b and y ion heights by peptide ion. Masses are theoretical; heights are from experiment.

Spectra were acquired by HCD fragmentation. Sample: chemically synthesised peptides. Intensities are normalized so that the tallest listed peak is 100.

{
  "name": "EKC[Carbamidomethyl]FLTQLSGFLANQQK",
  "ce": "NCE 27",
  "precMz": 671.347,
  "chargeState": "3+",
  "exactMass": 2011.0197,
  "MZ": [147.113, 258.145, 275.171, 351.201, 403.230, 418.175, 424.735, 453.246, 454.221, 496.762, 510.763, 517.273, 553.304, 554.279, 565.244, 582.790, 588.310, 617.333, 656.324, 667.857, 678.328, 701.394, 712.866, 748.384, 779.376, 848.462, 869.435, 905.484, 907.434, 992.516, 1020.518, 1105.600, 1107.550, 1164.572, 1311.640],
  "RelativeIntensity": [10, 8, 10, 7, 5, 3, 6, 3, 15, 15, 11, 29, 7, 4, 4, 9, 100, 4, 8, 5, 9, 64, 4, 3, 6, 24, 4, 75, 32, 88, 9, 25, 4, 11, 6],
  "label": ["y1", "b2", "y2", "y6++", "y3", "b3", "y7++", "y8++", "b7++", "y9++", "b8++", "y4", "y10++", "b9++", "b4", "b10++", "y5", "y11++", "b11++", "y12++", "b5", "y6", "b12++", "b13++", "b6", "y7", "b15++", "y8", "b7", "y9", "b8", "y10", "b9", "b10", "b11"]
}

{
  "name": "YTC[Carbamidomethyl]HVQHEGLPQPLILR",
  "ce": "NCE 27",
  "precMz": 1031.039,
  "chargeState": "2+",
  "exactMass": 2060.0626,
  "MZ": [175.119, 288.203, 562.208, 611.424, 661.276, 789.335, 818.968, 836.535, 898.983, 926.394, 1006.641, 1055.436, 1112.458, 1135.683, 1225.542, 1272.742, 1400.801, 1499.869],
  "RelativeIntensity": [22, 16, 33, 19, 60, 38, 29, 100, 27, 27, 49, 43, 12, 30, 55, 54, 70, 19],
  "label": ["y1", "y2", "b4", "y5", "b5", "b6", "y14++", "y7", "y15++", "b7", "y9", "b8", "b9", "y10", "b10", "y11", "y12", "y13"]
}

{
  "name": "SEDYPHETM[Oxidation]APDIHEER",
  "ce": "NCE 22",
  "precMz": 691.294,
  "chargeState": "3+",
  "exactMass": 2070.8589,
  "MZ": [175.119, 217.082, 285.635, 304.162, 332.109, 342.177, 433.204, 448.217, 480.191, 483.736, 495.172, 553.708, 557.253, 570.263, 589.227, 592.225, 607.777, 637.753, 672.298, 683.347, 695.267, 729.284, 740.828, 751.809, 789.354, 798.374, 820.338, 858.326, 870.886, 884.860, 895.427, 928.399, 949.381, 959.374, 966.464, 1106.410, 1177.447, 1389.526],
  "RelativeIntensity": [4, 27, 10, 12, 35, 24, 8, 36, 2, 6, 13, 9, 3, 14, 11, 2, 8, 2, 7, 11, 3, 2, 12, 3, 100, 5, 5, 4, 11, 12, 23, 45, 4, 3, 4, 3, 11, 7],
  "label": ["y1", "b2", "y4++", "y2", "b3", "y5++", "y3", "y7++", "b8++", "y8++", "b4", "b9++", "y9++", "y4", "b10++", "b5", "y10++", "b11++", "y11++", "y5", "b12++", "b6", "y12++", "b13++", "y13++", "y6", "b14++", "b7", "y14++", "b15++", "y7", "y15++", "b16++", "b8", "y8", "b9", "b10", "b12"]
}

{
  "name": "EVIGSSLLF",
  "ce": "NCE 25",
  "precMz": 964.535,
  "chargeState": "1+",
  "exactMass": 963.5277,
  "MZ": [229.118, 279.170, 342.202, 392.254, 399.224, 479.286, 486.256, 566.318, 573.288, 623.340, 686.372, 736.424, 799.456],
  "RelativeIntensity": [8, 7, 11, 2, 8, 3, 19, 3, 36, 20, 100, 32, 68],
  "label": ["b2", "y2", "b3", "y3", "b4", "y4", "b5", "y5", "b6", "y6", "b7", "y7", "b8"]
}

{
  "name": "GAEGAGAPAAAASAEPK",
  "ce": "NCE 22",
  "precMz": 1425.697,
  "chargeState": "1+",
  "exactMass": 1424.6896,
  "MZ": [514.226, 531.277, 602.314, 673.352, 744.389, 753.353, 824.390, 895.427, 912.479, 982.459, 983.516, 1040.537, 1053.496, 1111.574, 1168.596, 1182.539, 1297.638],
  "RelativeIntensity": [2, 8, 7, 8, 5, 4, 7, 11, 32, 6, 4, 5, 11, 2, 17, 100, 7],
  "label": ["b7", "y5", "y6", "y7", "y8", "b10", "b11", "b12", "y10", "b13", "y11", "y12", "b14", "y13", "y14", "b15", "y15"]
}

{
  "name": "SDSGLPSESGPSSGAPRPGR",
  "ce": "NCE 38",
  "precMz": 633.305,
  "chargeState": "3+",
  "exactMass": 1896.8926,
  "MZ": [175.119, 203.066, 232.140, 290.098, 291.677, 329.193, 347.120, 355.706, 399.222, 442.738, 460.204, 491.265, 519.776, 563.292, 582.347, 627.813, 653.384, 671.329, 710.406, 719.855, 776.397, 797.438, 804.908, 848.424, 884.470, 981.522, 1038.544, 1125.576, 1341.651],
  "RelativeIntensity": [4, 13, 1, 3, 1, 13, 10, 1, 1, 1, 4, 8, 12, 25, 3, 12, 1, 29, 2, 100, 2, 1, 3, 2, 1, 2, 1, 1, 1],
  "label": ["y1", "b2", "y2", "b3", "y5++", "y3", "b4", "y7++", "y8++", "y9++", "b5", "y10++", "y11++", "y12++", "y5", "y13++", "y6", "y14++", "y7", "y15++", "y16++", "y8", "y17++", "y18++", "y9", "y10", "y11", "y12", "y14"]
}